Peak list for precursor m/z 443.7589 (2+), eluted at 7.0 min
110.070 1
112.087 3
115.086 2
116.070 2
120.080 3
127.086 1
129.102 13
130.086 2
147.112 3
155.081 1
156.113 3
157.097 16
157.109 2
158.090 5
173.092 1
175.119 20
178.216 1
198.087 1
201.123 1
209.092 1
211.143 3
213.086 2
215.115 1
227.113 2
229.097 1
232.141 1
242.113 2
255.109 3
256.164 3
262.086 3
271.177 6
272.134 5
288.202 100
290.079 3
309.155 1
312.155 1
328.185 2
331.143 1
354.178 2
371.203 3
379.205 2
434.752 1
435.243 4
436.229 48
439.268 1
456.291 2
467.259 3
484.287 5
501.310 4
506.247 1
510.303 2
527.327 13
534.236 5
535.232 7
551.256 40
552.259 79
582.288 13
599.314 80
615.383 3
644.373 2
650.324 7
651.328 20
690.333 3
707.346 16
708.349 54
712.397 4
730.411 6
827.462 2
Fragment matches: 175.119 [y(1)] | 288.202 [y(2)] | 615.383 [y(5)] | 730.411 [y(6)] | 272.134 [b(2)] | 371.203 [b(3)] | 484.287 [b(4)] | 599.314 [b(5)] | 712.397 [b(6)] | 157.109 [y(1)-H2O] | 158.090 [y(1)-NH3] | 271.177 [y(2)-NH3] | 255.109 [b(2)-NH3] | 354.178 [b(3)-NH3] | 467.259 [b(4)-NH3] | 582.288 [b(5)-NH3] | 456.291 [a(4)] | 434.752 [p-H2O^2] | 435.243 [p-NH3^2] | 328.185 [int DVL] | 112.087 [imm R-NH3]
Sequence: RDVLDLR 99%
Mods: none
Theoretical neutral mass: 885.5032 Da
Mass error: +0.0 ppm
Bond coverage: 6 of 6
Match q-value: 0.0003

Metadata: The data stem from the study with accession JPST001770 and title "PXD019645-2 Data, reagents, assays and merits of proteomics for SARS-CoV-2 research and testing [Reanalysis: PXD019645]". Protease for the digest: trypsin. MS/MS acquired on Orbitrap Fusion Lumos.